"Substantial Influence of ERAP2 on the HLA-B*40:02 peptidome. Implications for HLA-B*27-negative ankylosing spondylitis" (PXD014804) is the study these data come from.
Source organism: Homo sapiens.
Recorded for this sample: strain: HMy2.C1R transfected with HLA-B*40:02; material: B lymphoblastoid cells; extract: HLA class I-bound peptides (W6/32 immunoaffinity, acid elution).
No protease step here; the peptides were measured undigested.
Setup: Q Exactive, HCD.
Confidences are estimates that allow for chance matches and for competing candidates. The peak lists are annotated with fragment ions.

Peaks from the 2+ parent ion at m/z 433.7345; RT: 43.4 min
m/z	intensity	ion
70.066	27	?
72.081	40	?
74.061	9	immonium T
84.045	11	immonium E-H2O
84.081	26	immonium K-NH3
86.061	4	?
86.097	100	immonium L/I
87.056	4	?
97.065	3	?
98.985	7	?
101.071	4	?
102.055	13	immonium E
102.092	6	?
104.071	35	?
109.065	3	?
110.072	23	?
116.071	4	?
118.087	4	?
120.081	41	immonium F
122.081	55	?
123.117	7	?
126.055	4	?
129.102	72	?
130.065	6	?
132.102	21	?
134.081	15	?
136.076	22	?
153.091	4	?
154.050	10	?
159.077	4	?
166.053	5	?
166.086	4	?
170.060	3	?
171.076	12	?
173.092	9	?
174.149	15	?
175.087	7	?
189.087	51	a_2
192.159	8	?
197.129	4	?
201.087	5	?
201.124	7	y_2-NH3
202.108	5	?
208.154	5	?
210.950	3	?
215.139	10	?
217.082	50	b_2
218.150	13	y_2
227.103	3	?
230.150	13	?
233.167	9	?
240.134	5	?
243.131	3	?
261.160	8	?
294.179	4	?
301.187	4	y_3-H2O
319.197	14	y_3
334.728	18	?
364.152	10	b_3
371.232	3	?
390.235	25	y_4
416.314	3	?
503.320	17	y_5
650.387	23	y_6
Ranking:
1. SEFLATKA: 99%
PTMs: none
Chemical formula: C39H63N9O13
Calculated monoisotopic mass: 865.4545 Da
Precursor error: -0.1 ppm
Intensity explained: 43%
Cleavages seen: 5 of 7
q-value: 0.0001
Source protein: Protein mono-ADP-ribosyltransferase PARP9 (PARP9, Q8IXQ6)
Precursor neutral mass: 865.454 Da
Residues whose order the peaks leave open: S1-E2, K7-A8